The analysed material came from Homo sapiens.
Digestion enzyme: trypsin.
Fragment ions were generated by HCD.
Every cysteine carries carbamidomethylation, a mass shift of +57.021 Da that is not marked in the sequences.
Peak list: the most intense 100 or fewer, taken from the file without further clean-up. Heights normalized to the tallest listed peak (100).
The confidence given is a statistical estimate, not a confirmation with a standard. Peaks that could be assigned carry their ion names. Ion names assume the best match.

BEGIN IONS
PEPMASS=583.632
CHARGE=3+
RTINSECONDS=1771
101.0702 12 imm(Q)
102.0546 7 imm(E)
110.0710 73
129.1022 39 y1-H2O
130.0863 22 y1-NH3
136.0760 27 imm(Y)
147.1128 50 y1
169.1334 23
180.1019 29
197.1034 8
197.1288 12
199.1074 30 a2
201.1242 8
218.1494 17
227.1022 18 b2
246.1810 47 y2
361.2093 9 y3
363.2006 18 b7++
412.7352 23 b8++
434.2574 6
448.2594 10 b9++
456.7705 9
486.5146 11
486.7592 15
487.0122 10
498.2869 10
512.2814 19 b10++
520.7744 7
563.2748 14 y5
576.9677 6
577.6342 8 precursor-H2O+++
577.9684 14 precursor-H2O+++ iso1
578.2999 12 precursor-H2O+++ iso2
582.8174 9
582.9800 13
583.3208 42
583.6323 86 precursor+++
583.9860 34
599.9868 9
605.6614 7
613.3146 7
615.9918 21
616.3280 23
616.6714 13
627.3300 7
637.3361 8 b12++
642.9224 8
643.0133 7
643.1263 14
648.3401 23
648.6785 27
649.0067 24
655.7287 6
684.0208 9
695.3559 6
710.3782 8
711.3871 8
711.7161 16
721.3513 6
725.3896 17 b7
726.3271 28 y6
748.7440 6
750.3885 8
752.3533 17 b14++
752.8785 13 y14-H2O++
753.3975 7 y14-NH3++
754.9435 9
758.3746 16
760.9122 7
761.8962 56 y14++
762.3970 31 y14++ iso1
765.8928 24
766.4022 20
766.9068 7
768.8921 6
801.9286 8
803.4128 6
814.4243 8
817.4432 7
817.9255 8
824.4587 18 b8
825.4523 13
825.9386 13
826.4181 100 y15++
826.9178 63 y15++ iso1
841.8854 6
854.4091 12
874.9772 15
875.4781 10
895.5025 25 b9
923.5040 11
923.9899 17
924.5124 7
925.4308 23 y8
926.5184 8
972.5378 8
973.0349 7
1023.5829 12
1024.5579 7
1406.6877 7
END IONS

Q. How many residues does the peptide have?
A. It has 16 residues.

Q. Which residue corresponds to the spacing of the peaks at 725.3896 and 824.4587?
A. The peaks are 99.0691 apart, matching valine (V) with residue mass 99.0684.

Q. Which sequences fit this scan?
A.
  PEGTRIAVAQYSDDVK | very strong, 99%

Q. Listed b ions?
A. b2, b7, b8, b9, b10, b12 and b14.

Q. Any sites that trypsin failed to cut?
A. Count: 1. Location: after R5.

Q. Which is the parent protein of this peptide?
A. Collagen alpha-3(VI) chain (COL6A3, P12111), residues 870 to 885.